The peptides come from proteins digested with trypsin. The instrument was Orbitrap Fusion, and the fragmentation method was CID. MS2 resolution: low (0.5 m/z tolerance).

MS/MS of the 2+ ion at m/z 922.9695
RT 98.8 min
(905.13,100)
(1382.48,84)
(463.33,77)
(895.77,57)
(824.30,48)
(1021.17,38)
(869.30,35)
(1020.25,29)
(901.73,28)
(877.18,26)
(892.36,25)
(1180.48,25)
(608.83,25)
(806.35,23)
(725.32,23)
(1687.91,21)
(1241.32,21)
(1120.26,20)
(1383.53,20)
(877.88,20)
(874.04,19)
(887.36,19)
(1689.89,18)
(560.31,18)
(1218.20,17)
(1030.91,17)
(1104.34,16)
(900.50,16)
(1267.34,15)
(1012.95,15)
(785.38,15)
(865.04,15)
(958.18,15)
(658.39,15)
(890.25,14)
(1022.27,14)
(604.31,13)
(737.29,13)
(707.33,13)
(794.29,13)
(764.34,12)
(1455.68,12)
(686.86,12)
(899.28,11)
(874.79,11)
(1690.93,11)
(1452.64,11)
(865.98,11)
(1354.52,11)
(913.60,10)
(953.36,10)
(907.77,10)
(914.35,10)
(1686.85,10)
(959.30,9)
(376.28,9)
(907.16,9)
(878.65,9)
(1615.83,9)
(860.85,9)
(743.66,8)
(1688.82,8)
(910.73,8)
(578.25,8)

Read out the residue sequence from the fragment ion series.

The uncharged mass of the precursor at m/z 922.9695 (2+) is 1843.924 Da.

y series, reading in from the C-terminus, initial value water plus a proton (19.018):
y1 376.28: +357.26 = K(+229.16)
y2 463.33: +87.05 = S
y3 578.25: +114.92 = D
y4 725.32: +147.07 = F
y5 824.30: +98.98 = V
y6 953.36: +129.06 = E
y8 1241.32: +287.96 = a mass that would fit C(+57.02) + Q
y9 1354.52: +113.20 = L/I
y10 1455.68: +101.16 = T
From the final y ion to the full peptide (MH+): 389.25 = C(+57.02) with the terminal +229.16

Take a proton (1.007) as the start and read the b series from the N-terminus:
b? 604.31: +603.30 = an unassigned stretch
b? 764.34: +160.03 = C(+57.02)
b? 892.36: +128.02 = Q
b? 1021.17: +128.81 = E
b? 1120.26: +99.09 = V
b? 1267.34: +147.08 = F
b? 1382.48: +115.14 = D
Taking water and the last b ion from MH+ leaves 444.44 = a mass that would fit K(+229.16) + S

The spectrum is assigned to [TMT6plex]-C[Carbamidomethyl]TLC[Carbamidomethyl]QEVFDSK[TMT6plex], calculated mass 1843.921 Da. These steps cannot tell L from I.

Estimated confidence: very strong
Annotation: 376.28: y(1) | 463.33: y(2) | 578.25: y(3) | 604.31: b(3) | 707.33: y(4)-H2O | 725.32: y(4) | 764.34: b(4) | 806.35: y(5)-H2O | 824.30: y(5) | 892.36: b(5) | 953.36: y(6) | 1021.17: b(6) | 1022.27: b(6) 13C | 1120.26: b(7) | 1241.32: y(8) | 1267.34: b(8) | 1354.52: y(9) | 1382.48: b(9) | 1383.53: b(9) 13C | 1455.68: y(10)